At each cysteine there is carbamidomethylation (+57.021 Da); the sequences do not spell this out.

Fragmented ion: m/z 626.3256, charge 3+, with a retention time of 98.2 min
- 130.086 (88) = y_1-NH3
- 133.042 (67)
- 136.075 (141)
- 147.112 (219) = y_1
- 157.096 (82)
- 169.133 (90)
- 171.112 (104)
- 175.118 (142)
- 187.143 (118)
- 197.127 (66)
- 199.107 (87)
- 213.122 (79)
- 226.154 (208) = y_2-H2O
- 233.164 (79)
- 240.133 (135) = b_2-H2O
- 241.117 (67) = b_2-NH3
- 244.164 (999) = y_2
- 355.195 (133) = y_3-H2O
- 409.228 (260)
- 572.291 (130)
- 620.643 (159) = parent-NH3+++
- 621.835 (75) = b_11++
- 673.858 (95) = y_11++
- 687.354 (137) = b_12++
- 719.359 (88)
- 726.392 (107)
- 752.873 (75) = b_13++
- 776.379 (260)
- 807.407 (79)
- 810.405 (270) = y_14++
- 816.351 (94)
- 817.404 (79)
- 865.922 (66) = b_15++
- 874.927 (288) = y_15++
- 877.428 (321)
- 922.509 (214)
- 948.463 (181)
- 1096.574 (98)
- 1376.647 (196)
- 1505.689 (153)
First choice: KEASDLLRSELMMEPK, 0.90
Modifications: none | Error: +6.1 ppm | Cleavages seen: 8 of 15 | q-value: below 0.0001 | Species: Sparus aurata | Observed mass: 1875.955 Da | Residues the ladder does not order: A3-D5, L6-L11
Likely interfering peptide: TPSSPVSCLATGFYPHR [z=3] - y_1 175.118, b_2 199.107, y_3 409.228, y_4 572.291, y_5 719.359, y_6 776.379, b_8 816.351, y_7 877.428, y_8 948.463

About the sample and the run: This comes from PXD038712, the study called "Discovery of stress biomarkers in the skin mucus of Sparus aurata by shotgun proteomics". Organism(s): Sparus aurata. Recorded for this sample: material: skin mucus; treatment: repeated net-handling. Peptides were generated by digestion with trypsin. Spectra were acquired on Q Exactive.